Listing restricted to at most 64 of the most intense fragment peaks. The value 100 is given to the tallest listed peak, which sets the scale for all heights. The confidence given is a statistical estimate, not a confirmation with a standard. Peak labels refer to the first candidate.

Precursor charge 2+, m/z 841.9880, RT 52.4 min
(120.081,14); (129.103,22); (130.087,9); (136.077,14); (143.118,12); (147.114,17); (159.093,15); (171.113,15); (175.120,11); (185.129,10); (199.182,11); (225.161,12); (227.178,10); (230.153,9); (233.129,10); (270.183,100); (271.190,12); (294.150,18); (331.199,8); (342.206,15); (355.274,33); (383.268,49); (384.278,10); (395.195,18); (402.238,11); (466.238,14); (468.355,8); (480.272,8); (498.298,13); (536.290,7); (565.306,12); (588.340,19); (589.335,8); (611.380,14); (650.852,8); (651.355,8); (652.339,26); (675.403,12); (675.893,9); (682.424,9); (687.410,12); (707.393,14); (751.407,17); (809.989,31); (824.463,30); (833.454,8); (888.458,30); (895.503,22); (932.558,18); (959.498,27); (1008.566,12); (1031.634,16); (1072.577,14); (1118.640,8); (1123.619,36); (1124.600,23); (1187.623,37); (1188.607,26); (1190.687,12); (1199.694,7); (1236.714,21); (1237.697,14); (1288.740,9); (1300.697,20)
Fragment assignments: {"y1 +K": 147.114, "y2 +M[Oxidation]": 294.150, "y3 +T": 395.195, "y4 +A": 466.238, "y5 +V": 565.306, "y6 +S": 652.339, "y7 +V": 751.407, "y8 +H": 888.458, "y9 +A": 959.498, "y10 +L": 1072.577, "y11 +D": 1187.623, "y12 +I": 1300.697, "y12 2+": 650.852, "y13 2+ +L": 707.393, "b2 +LG": 171.113, "b3 +V": 270.183, "b4 +L": 383.268, "b6 +ID": 611.380, "b9 +LAH": 932.558, "b10 +V": 1031.634, "b11 +S": 1118.640, "b13 +VA": 1288.740, "y1-H2O": 129.103, "y1-NH3": 130.087, "y2-CH4SO": 230.153, "y3-CH4SO": 331.199, "y4-CH4SO": 402.238, "y6-CH4SO": 588.340, "y7-CH4SO": 687.410, "y8-CH4SO": 824.463, "y9-CH4SO": 895.503, "y11-CH4SO": 1123.619, "b12-H2O": 1199.694, "a2": 143.118, "a4": 355.274, "parent-CH4SO 2+": 809.989, "parent-NH3 2+": 833.454, "int LA": 185.129, "int LI-CO": 199.182, "int LI": 227.178, "int LID": 342.206, "y12 2+ 13C": 651.355}
First choice: LGVLIDLAHVSVATM[Oxidation]K [0.99]
Elemental formula: C75H131N19O22S
Calculated monoisotopic mass: 1681.9437 Da
Intensity explained: 75%
Bond coverage: 14 of 15
Protein: Dipeptidase 1 (DPEP1, P16444)
Residues: 206-221
Precursor neutral mass: 1681.961 Da

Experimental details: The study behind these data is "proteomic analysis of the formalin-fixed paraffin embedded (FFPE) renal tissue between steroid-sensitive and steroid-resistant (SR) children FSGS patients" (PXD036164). The material is from Homo sapiens. Recorded for this sample: material: kidney biopsy, formalin-fixed paraffin-embedded; clinical group: focal segmental glomerulosclerosis (children). For digestion, trypsin was used. Acquired on Q Exactive HF with HCD.